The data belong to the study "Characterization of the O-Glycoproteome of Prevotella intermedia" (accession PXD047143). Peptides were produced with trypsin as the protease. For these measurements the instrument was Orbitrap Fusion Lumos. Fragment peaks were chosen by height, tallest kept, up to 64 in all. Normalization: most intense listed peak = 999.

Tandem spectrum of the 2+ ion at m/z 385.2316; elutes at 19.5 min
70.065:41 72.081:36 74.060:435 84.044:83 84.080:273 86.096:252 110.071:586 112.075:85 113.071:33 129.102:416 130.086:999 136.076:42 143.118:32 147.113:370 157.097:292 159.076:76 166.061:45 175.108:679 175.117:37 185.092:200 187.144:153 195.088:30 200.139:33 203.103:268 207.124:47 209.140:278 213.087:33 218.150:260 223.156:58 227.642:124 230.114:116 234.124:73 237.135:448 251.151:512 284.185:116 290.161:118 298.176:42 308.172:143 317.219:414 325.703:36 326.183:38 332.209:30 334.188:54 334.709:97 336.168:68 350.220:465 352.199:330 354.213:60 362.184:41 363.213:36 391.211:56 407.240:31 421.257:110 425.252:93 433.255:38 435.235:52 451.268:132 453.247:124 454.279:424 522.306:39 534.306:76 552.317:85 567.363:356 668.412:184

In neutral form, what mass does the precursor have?
768.449 Da, where the mass equals 2 times (m/z − 1.00728).

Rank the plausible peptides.
TTLHVAK
Assignment confidence: confident
Runners-up: n/a

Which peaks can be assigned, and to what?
{"147.113": "y1", "218.150": "y2", "317.219": "y3", "454.279": "y4", "227.642": "y4++", "567.363": "y5", "284.185": "y5++", "668.412": "y6", "334.709": "y6++", "203.103": "b2", "453.247": "b4", "552.317": "b5", "129.102": "y1-H2O", "130.086": "y1-NH3", "200.139": "y2-H2O", "325.703": "y6-H2O++", "185.092": "b2-H2O", "298.176": "b3-H2O", "435.235": "b4-H2O", "534.306": "b5-H2O", "74.060": "a1", "175.108": "a2", "425.252": "a4", "209.140": "int HV-CO", "223.156": "int LH-CO", "237.135": "int HV", "251.151": "int LH", "308.172": "int HVA", "334.188": "int TLH-H2O", "350.220": "int LHV", "352.199": "int TLH", "421.257": "int LHVA", "451.268": "int TLHV", "72.081": "immonium V", "84.080": "immonium K-NH3", "86.096": "immonium L/I", "110.071": "immonium H"}

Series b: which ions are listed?
b2, b4 and b5.